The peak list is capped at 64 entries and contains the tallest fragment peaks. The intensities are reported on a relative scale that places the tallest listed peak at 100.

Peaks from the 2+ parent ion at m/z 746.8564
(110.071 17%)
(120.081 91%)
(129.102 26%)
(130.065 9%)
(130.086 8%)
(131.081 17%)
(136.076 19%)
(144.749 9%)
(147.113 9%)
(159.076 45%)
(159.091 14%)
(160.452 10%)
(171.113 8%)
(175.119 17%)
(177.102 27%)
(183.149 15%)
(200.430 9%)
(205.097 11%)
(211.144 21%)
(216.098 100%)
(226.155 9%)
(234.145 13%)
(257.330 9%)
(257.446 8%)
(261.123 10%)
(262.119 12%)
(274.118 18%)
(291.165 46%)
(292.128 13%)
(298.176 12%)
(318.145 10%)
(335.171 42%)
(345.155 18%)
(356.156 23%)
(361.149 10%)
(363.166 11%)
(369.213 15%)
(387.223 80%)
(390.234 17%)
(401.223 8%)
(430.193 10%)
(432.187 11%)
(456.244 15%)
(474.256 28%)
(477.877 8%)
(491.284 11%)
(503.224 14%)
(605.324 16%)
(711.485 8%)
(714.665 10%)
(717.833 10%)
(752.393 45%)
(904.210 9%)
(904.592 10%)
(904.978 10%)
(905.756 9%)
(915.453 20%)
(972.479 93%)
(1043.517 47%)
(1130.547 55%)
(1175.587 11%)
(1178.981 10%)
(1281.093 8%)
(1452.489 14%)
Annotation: 147.113 (y1); 234.145 (y2); 291.165 (y3); 390.234 (y4); 491.284 (y5); 605.324 (y6); 752.393 (y7); 915.453 (y8); 972.479 (y9); 1043.517 (y10); 1130.547 (y11); 159.076 (b2); 216.098 (b3); 363.166 (b4); 129.102 (y1-H2O); 130.086 (y1-NH3); 474.256 (y5-NH3); 345.155 (b4-H2O); 432.187 (b5-H2O); 503.224 (b6-H2O); 131.081 (a2); 335.171 (a4); 177.102 (internal GF-CO); 205.097 (internal GF); 262.119 (internal FN); 274.118 (internal GFS-H2O); 292.128 (internal GFS); 120.081 (imm F); 136.076 (imm Y)
Best candidate: TGGFSAGYFNTVGSK (very high)
Chemical formula: C67H97N17O22
Calculated monoisotopic mass: 1491.6994 Da
Error: -0.8 ppm
Matched intensity: 65%
Protein: Predicted RNA binding protein, contains G-patch domain (A0A0F7SS06)
Precursor neutral mass: 1491.698 Da
Peptide ends: one end was not made by the enzyme
Residues the ladder does not order: T1-G2

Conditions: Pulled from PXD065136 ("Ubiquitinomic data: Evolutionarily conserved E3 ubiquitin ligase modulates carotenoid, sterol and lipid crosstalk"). This sample is of Phaffia rhodozyma origin. Sample details: strain: CBS 6938; genotype: wild type; material: cells; time: 12 h culture; extract: K-ε-GG ubiquitin remnant peptide enrichment. Proteolysis was carried out with trypsin. Mass spectrometer Q Exactive HF-X, fragmentation HCD.